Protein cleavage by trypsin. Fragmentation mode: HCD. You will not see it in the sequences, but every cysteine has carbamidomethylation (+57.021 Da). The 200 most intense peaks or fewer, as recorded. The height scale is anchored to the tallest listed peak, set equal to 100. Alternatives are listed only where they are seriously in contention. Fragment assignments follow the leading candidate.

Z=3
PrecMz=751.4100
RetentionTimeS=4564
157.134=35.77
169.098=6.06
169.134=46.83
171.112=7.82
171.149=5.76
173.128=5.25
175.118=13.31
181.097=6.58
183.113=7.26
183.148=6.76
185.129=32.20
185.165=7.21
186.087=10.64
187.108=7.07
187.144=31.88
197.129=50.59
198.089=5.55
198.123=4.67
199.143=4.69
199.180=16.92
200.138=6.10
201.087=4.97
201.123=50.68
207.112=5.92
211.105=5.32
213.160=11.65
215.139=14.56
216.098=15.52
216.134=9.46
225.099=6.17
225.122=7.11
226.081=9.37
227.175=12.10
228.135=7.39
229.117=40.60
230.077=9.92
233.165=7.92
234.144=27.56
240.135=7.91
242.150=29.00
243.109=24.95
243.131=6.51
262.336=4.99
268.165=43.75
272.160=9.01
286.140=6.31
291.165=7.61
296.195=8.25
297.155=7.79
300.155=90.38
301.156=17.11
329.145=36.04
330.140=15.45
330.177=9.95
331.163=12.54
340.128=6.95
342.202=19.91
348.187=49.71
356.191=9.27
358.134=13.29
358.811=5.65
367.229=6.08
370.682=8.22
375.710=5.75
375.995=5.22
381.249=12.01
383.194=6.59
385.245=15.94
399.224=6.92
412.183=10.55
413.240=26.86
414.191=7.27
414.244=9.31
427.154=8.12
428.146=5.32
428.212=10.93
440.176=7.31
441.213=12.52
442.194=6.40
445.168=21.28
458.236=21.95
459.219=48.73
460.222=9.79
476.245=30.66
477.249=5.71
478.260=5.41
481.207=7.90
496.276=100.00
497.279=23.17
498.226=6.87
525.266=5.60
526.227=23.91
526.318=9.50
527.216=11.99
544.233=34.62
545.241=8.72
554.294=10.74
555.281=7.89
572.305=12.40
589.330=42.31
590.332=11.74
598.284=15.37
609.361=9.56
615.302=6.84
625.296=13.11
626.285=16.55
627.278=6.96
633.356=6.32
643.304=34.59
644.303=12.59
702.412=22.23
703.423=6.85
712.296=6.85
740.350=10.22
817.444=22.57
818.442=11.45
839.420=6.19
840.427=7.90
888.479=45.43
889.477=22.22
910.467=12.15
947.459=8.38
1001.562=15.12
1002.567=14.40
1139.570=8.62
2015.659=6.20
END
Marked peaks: y2 = 234.144, y3 = 348.187, y4 = 476.245, y5 = 589.330, y6 = 702.412, y7 = 817.444, y8 = 888.479, y9 = 1001.562, b2 = 187.108, b5 = 544.233, b6 = 643.304, b7 = 740.350, b8 = 839.420, b9 = 910.467, y2-H2O = 216.134, y3-H2O = 330.177, y3-NH3 = 331.163, y4-H2O = 458.236, y4-NH3 = 459.219, y5-NH3 = 572.305, b2-H2O = 169.098, b3-H2O = 297.155, b4-NH3 = 412.183, b5-H2O = 526.227, b5-NH3 = 527.216, b6-H2O = 625.296, b6-NH3 = 626.285, int PVA = 268.165, int VPV = 296.195, int ALD = 300.155, int NDV = 329.145, int SQN = 330.140, int LDI = 342.202, int LQN = 356.191, int QND = 358.134, int PVAL = 381.249, int VALD = 399.224, int ALDI = 413.240, int SQND = 445.168, int PVALD = 496.276, int PVALDI = 609.361, int ALD iso1 = 301.156, int ALDI iso1 = 414.244, y4-NH3 iso1 = 460.222, y4 iso1 = 477.249, int PVALD iso1 = 497.279, b5 iso1 = 545.241, y5 iso1 = 590.332, b6 iso1 = 644.303, y7 iso1 = 818.442, y8 iso1 = 889.477, y9 iso1 = 1002.567
ID: VSQNDVPVALDILADILQNSK, probability 99%
Modified residues: none | Molecular formula: C98H166N26O34 | Monoisotopic mass: 2251.2060 Da | Share of listed intensity explained: 57% | Bond coverage: 14 of 20 | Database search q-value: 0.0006 | Neutral mass: 2251.208 Da